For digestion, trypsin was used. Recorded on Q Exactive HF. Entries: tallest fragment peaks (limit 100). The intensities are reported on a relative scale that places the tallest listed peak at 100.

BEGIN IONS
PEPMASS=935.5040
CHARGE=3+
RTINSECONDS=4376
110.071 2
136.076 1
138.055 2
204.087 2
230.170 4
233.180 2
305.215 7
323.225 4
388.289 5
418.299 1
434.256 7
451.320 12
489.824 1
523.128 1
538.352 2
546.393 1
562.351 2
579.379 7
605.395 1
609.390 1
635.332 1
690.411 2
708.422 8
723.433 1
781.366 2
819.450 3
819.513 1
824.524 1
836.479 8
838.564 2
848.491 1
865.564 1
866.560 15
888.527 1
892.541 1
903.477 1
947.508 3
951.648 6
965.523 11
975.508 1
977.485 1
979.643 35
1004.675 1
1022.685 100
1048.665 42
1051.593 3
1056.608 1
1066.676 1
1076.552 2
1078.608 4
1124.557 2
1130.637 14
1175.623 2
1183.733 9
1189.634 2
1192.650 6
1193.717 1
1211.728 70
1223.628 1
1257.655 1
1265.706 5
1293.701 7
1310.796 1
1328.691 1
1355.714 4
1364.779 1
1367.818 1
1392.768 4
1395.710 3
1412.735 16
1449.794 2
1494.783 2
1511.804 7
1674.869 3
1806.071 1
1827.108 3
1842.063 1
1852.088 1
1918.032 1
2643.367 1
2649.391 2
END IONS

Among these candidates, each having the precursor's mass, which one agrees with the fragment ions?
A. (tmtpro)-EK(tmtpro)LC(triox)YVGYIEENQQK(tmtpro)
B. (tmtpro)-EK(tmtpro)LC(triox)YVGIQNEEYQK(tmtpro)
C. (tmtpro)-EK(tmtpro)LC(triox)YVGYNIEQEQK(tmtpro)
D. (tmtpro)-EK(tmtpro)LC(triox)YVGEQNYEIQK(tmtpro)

Answer: C
The matched b and y ions number 14 for A, 13 for B, 18 for C and 13 for D.

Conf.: 90%
Matched peaks: 136.076 is Imm-Y, 305.215 is tag ion, 434.256 is b(1), 451.320 is y(1), 562.351 is y(2)-NH3, 579.379 is y(2), 690.411 is y(3)-H2O, 708.422 is y(3), 819.450 is y(4)-NH3, 836.479 is y(4), 838.564 is a(2), 866.560 is b(2), 947.508 is y(5)-H2O, 951.648 is a(3), 965.523 is y(5), 979.643 is b(3), 1078.608 is y(6), 1130.637 is b(4), 1175.623 is y(7)-NH3, 1192.650 is y(7), 1265.706 is a(5), 1293.701 is b(5), 1355.714 is y(8), 1364.779 is a(6), 1392.768 is b(6), 1395.710 is y(9)-NH3, 1412.735 is y(9), 1449.794 is b(7), 1494.783 is y(10)-NH3, 1511.804 is y(10), 1674.869 is y(11)